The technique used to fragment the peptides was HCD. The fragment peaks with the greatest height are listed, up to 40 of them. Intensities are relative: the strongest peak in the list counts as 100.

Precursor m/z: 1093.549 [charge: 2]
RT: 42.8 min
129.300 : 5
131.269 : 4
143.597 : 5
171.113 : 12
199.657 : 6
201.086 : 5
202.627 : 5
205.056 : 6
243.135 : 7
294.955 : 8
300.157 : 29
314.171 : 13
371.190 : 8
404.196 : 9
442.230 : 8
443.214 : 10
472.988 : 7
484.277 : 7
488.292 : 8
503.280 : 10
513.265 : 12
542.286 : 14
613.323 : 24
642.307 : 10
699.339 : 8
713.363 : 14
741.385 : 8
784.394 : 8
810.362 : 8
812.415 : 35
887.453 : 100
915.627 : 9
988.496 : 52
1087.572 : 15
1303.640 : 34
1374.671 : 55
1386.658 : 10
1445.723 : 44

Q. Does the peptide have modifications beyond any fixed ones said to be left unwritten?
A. No modifications to list.

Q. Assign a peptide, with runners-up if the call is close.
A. VAELEAQAASEVTPTGEKEGLG 99%

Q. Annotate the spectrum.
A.
- 503.280: y5
- 887.453: y9
- 988.496: y10
- 1087.572: y11
- 1303.640: y13
- 1374.671: y14
- 1445.723: y15
- 171.113: b2
- 300.157: b3
- 542.286: b5
- 613.323: b6
- 741.385: b7
- 812.415: b8
- 201.086: internal AE
- 243.135: internal EL
- 314.171: internal AEL
- 442.230: internal LEAQ
- 443.214: internal AELE
- 513.265: internal PTGEK
- 642.307: internal PTGEKE

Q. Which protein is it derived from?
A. Homer protein homolog 3 (HOMER3, Q9NSC5), residues 231 to 252.

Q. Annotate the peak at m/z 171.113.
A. At m/z 171.113 the ion is b2, which denotes the first 2 residues (VA), charge 1+.